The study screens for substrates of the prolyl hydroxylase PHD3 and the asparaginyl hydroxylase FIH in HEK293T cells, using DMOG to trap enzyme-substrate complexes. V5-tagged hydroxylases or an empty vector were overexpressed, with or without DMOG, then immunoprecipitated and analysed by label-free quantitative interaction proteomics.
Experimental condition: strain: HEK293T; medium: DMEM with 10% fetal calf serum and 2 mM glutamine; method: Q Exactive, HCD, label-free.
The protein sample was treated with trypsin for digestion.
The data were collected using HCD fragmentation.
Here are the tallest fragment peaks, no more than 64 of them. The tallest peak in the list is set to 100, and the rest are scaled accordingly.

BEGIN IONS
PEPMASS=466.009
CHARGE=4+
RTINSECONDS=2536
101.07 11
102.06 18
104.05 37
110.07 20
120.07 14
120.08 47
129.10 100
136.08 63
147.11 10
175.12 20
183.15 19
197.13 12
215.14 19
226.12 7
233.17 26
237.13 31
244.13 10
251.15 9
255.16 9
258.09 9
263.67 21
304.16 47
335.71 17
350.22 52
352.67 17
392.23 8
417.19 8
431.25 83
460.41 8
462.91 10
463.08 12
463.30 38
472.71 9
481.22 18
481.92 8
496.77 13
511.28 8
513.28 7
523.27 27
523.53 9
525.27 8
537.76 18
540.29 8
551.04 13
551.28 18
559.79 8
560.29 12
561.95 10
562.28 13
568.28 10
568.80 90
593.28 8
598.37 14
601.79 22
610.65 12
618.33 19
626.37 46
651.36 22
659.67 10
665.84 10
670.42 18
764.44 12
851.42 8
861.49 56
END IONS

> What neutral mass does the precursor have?
Mass (neutral) 1860.007 Da, computed as (m/z − 1.00728) × 4.

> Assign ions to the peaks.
{"imm M": 104.05, "imm H": 110.07, "imm F": 120.08, "imm Y": 136.08, "y1": 175.12, "internal-VGS-H2O": 226.12, "b2": 237.13, "internal-VGS": 244.13, "internal-HI": 251.15, "b3": 350.22, "y7^2": 431.25, "b4": 463.30, "y8^2": 496.77, "y9^2": 540.29, "y10-H2O^2": 559.79, "y10^2": 568.80, "a5": 598.37, "y11^2": 618.33, "b5": 626.37, "y5": 651.36, "y6": 764.44, "y7": 861.49}

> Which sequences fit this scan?
1) VHILYVGSMPLKNSFR	99%

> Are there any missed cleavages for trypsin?
It contains 1, located after K12.

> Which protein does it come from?
Exosome complex component CSL4 (EXOSC1, Q9Y3B2), residues 85 to 100.

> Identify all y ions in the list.
y1, y5, y6, y7, y8, y9, y10 and y11.